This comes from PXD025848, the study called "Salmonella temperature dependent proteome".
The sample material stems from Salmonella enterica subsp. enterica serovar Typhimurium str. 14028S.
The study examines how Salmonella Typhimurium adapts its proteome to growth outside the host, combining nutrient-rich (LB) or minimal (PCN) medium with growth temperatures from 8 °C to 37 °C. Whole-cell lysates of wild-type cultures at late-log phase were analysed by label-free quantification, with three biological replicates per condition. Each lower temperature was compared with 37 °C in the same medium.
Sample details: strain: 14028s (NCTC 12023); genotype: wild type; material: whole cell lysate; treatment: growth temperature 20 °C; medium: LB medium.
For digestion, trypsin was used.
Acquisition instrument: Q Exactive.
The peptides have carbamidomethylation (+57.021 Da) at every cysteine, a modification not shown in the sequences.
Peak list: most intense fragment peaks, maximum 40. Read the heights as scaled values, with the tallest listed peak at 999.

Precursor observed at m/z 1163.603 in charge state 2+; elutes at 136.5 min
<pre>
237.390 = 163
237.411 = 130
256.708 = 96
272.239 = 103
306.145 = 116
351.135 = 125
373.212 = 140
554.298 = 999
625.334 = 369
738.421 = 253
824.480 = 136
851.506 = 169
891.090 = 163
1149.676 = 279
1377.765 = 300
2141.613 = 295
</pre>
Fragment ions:
m/z 554.298: y_4+
m/z 625.334: y_5+
m/z 738.421: y_6+
m/z 851.506: y_7+
m/z 1149.676: y_10+
m/z 1377.765: y_12+
m/z 306.145: internal AYA
Sequence: ITDAYAENADIANLLLAPYFK
ID confidence: 0.90
PTMs: none; Theoretical neutral mass: 2325.1893 Da; Explained intensity: 65%; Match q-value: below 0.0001; Order taken from the database: I1-A9, D10-I11, A12-L14, P18-K21